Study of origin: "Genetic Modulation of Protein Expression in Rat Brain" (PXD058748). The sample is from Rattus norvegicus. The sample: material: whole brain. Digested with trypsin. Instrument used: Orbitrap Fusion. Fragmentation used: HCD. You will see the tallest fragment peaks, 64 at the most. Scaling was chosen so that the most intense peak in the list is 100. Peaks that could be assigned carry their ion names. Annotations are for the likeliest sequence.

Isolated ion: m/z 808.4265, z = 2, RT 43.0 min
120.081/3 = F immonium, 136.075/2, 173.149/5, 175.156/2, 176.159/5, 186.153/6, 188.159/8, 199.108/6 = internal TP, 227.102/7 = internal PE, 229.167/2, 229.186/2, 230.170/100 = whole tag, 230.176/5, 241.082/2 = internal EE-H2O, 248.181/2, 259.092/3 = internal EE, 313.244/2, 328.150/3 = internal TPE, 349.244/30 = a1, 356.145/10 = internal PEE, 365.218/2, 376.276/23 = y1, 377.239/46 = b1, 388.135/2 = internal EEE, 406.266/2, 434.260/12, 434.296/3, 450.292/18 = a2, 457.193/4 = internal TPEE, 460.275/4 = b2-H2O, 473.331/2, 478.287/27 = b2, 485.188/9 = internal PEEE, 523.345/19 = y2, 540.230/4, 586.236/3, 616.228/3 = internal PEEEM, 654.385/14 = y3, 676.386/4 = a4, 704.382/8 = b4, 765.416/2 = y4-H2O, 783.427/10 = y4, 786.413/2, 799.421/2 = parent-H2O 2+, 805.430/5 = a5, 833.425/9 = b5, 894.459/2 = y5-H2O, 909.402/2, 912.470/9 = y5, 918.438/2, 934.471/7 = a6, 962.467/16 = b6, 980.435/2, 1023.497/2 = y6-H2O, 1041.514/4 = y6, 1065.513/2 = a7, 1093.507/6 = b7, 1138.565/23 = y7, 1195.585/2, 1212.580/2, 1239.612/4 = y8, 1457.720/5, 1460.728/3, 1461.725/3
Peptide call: (+229.16)-FTPEEEMFK(+229.16)
Confidence: 99%
Could also be: nothing close
Modified residues: a TMT 6/10/11-plex tag on the N-terminus and a TMT 6/10/11-plex tag on K9 | Molecular formula: C69[13C]8H116N12[15N]2O21S | Monoisotopic mass: 1614.8369 Da | Share of listed intensity explained: 83% | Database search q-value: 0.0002 | Neutral mass: 1614.838 Da | Order not fixed by the main ion series: none